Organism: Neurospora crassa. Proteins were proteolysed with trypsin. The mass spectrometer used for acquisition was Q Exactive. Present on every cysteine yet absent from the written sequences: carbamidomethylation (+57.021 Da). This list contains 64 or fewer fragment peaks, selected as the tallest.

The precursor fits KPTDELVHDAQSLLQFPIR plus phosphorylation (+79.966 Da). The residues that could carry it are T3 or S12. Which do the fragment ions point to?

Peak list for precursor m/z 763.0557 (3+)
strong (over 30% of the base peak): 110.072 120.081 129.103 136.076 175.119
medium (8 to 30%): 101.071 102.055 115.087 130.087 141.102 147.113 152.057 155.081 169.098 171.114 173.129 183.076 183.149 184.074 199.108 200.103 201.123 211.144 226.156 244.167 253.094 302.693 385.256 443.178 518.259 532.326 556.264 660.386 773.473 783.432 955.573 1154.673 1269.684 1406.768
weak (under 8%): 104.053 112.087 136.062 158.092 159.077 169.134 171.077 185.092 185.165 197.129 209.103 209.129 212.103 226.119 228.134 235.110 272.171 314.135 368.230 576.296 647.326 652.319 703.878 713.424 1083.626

Fits S12, not T3: b9(2+) at 518.259 and b7 at 783.432. Modification site S12, peptide KPTDELVHDAQS[Phospho]LLQFPIR.

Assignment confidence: firm, 99%
Matched peaks: 101.071: imm Q | 102.055: imm E | 110.072: imm H | 112.087: imm R-NH3 | 120.081: imm F | 158.092: y1-NH3 | 171.114: internal-PT-CO | 175.119: y1 | 183.149: internal-PI-CO | 199.108: internal-PT | 200.103: internal-AQ | 209.129: b2-NH3 | 211.144: internal-PI | 226.156: b2 | 253.094: internal-HD | 314.135: internal-PTD | 368.230: y3-NH3 | 385.256: y3 | 443.178: internal-PTDE | 518.259: b9(2+) | 532.326: y4 | 556.264: internal-PTDEL | 652.319: b12-H3PO4(2+) | 660.386: y5 | 703.878: y12-H3PO4(2+) | 773.473: y6 | 783.432: b7 | 955.573: y8-H3PO4 | 1083.626: y9-H3PO4 | 1154.673: y10-H3PO4 | 1269.684: y11-H3PO4 | 1406.768: y12-H3PO4